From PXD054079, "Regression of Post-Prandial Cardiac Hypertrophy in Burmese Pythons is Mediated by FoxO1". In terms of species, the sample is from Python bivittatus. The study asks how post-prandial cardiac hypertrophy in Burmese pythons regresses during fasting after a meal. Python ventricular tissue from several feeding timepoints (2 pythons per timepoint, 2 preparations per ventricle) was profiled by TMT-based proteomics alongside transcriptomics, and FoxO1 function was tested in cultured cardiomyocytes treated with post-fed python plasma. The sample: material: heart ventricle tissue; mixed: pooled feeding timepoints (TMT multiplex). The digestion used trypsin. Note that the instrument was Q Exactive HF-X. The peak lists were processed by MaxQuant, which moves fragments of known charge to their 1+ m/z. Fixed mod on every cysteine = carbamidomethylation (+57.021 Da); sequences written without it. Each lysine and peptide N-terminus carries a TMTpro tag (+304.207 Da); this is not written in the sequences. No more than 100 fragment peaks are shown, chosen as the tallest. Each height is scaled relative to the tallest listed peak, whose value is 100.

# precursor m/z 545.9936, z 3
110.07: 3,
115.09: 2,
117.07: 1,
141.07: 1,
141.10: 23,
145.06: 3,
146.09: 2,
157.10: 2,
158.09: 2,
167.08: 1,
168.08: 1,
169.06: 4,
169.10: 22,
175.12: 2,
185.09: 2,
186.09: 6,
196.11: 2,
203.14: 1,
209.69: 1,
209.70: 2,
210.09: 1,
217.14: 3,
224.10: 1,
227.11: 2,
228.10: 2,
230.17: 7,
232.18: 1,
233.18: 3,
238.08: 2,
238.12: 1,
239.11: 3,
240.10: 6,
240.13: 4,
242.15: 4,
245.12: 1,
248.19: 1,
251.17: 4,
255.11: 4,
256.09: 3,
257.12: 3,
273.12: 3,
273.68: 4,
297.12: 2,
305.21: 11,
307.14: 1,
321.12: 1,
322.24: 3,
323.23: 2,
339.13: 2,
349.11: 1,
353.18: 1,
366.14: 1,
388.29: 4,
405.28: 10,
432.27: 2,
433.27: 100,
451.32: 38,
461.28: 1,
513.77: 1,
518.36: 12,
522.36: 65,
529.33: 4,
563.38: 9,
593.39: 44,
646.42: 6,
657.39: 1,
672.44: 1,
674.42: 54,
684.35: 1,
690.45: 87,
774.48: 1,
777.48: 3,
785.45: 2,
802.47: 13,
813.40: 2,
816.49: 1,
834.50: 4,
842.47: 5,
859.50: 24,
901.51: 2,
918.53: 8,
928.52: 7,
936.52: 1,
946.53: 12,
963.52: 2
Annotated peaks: 433.27 [b1], 690.45 [y4], 522.36 [y2], 674.42 [b3], 593.39 [y3], 451.32 [y1], 859.50 [b5], 141.10 [int. PA-CO], 169.10 [int. PA], 802.47 [b4], 946.53 [b6], 518.36 [a2], 305.21 [tag ion], 405.28 [a1], 918.53 [a6], 928.52 [b6-H2O], 186.09 [int. QG], 646.42 [a3], 842.47 [b5-NH3], 240.13 [int. PAA], 529.33 [b2-NH3], 834.50 [y6], 242.15 [int. IQ], 255.11 [int. QGS-H2O], 777.48 [y5], 273.12 [int. QGS], 257.12 [int. QQ], 145.06 [int. GS], 185.09 [int. SP], 157.10 [int. SP-CO], 158.09 [int. QG-CO], 785.45 [b4-NH3], 774.48 [a4], 672.44 [y4-H2O], 117.07 [int. GS-CO], 816.49 [y6-H2O], 167.08 [int. SP-H2O], 657.39 [b3-NH3]
Top hit: QIQQGSPAAK
Chance of being right: 99%
Theoretical neutral mass: 1634.9601 Da; Precursor mass error: -0.7 ppm; Matched intensity: 84%; Bond coverage: 8 of 9; Source protein: Neuroblast differentiation-associated protein AHNAK-like (LOC103049786, A0A9F3QUL8); Position in protein: 36-45; Protein's organism: Python bivittatus; Measured neutral mass: 1634.959 Da